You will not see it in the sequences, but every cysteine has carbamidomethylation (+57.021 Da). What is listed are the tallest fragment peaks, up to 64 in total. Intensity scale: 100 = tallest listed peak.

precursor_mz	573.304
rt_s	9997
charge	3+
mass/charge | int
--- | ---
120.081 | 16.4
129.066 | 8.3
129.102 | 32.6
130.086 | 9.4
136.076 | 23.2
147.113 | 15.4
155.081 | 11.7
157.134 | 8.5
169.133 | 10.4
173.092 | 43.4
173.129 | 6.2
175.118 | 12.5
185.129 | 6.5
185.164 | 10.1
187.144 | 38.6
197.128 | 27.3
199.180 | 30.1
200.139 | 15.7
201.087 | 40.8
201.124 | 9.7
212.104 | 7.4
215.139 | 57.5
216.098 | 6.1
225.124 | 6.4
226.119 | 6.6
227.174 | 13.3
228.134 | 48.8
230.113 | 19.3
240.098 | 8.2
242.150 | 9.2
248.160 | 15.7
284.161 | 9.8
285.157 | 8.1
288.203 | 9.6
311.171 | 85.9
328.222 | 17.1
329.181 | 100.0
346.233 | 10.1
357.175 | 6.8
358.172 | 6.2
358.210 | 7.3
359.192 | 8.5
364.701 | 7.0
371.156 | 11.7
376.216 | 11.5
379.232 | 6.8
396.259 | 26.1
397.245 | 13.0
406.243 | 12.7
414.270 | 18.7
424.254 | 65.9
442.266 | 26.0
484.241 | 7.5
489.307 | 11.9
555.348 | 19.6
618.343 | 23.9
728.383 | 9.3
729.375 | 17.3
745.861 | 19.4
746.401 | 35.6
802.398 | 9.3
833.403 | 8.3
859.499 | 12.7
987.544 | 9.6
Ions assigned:
mz,ion
129.102,y1-H2O
130.086,y1-NH3
147.113,y1
173.092,a2
201.087,b2
248.160,y2
358.172,int(TQQ)
358.210,y3-H2O
359.192,y3-NH3
364.701,y6-H2O²⁺
371.156,b4-H2O
376.216,y3
484.241,b5-H2O
489.307,y4
618.343,y5
728.383,y6-H2O
729.375,y6-NH3
746.401,y6
859.499,y7
987.544,y8
ID: AESTITQQIQEIQTK, high, 99%
Formula: C72H124N20O28 | Calculated mass: 1716.8894 Da | Cleavages seen: 9 of 14 | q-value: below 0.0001 | Neutral mass: 1716.890 Da | Order not shown by the fragments: A1-E2, S3-Q7

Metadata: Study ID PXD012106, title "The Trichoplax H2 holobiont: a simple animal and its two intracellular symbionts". The sample was sourced from Trichoplax sp. H2. Conditions of this sample: material: whole animals. The proteins were cleaved with trypsin. Note that the data were acquired on Q Exactive with HCD fragmentation.